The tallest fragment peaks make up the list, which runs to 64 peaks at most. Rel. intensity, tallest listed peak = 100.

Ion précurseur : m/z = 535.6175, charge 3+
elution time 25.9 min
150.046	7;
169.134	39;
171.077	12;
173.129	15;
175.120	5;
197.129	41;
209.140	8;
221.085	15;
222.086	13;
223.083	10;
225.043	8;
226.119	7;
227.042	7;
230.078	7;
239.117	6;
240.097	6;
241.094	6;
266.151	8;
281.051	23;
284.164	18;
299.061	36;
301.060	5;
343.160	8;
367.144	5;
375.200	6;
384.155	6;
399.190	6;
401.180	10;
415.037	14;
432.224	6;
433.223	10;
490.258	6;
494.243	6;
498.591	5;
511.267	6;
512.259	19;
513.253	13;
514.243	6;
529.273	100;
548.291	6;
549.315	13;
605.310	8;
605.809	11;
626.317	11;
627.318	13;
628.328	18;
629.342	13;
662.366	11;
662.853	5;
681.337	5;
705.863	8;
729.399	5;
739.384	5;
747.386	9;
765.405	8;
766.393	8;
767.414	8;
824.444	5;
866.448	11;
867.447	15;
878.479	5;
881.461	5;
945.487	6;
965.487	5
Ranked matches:
1. [Delta:H(2)C(2)]-IGSLDNITHVPGGGNK (highly likely)
Modifications: an acetaldehyde adduct on the N-terminus
Calculated mass: 1603.8318 Da
Precursor error: -0.7 ppm
Share of listed intensity explained: 34%
Bond coverage: 8 of 15
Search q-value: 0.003
From protein: Microtubule-associated protein tau (MAPT, P10636)
Location: 671-686
Species: Homo sapiens
Observed mass: 1603.831 Da
Annotated peaks:
  375.20 y4
  432.22 y5
  529.27 y6
  765.41 y8
  866.45 y9
  197.13 b2
  284.16 b3
  626.32 b6
  266.15 b3-18
  169.13 a2
  343.16 int. LDN

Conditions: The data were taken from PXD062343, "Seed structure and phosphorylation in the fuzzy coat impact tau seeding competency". The sample material stems from Homo sapiens. The study asks how tau filament core structure and phosphorylation of the disordered fuzzy coat affect tau seeding in primary neurons and mice. For the proteomics part, tau was phosphorylated in vitro with single kinases (CK1 delta, GSK3 beta, SAPK4) or a combination of all three. Excised gel bands were analysed by LC-MS/MS to map phosphorylation sites against untreated tau, with one run per treatment. Sample conditions: treatment: GSK3 beta + SAPK4 (MAPK13) + CK1 delta kinases. Proteins were subjected to digestion with trypsin. For these measurements the instrument was Orbitrap Exploris 480 and fragmentation was done by HCD.